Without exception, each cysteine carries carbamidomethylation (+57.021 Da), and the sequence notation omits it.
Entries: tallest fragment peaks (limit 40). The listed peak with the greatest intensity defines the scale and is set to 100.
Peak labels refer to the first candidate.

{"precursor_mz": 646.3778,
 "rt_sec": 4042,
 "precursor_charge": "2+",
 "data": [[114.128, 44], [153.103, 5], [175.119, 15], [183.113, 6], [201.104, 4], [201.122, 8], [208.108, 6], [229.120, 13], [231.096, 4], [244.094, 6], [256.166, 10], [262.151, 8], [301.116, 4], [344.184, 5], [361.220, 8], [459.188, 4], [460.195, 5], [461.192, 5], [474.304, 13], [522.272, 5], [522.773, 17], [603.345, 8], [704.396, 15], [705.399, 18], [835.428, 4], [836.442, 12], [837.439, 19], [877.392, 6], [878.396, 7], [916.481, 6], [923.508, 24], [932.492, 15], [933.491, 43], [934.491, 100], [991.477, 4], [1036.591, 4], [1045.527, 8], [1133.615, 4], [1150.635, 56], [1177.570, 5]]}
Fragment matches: 114.128: a(1) | 175.119: y(1) | 256.166: b(2) | 923.508: y(8) | 1036.591: y(9) | 1133.615: y(10)-NH3 | 1150.635: y(10)
First choice: [+28.0313]-LNIPVNQVNPR (prob. 40%) / another sequence or form (prob. 60%)
Neutral mass: 1290.741 Da

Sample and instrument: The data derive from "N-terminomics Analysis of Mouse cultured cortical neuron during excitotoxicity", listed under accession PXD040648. Organism(s): Mus musculus. Sample details: strain: C57BL/6; material: primary cortical neurons (embryonic, 7 days in vitro); medium: neurobasal medium with B27; extract: N-terminal peptide enrichment (TAILS); fraction: fraction 1. Proteolytic enzyme: trypsin. Instrument used: LTQ Orbitrap. Fragmentation used: HCD.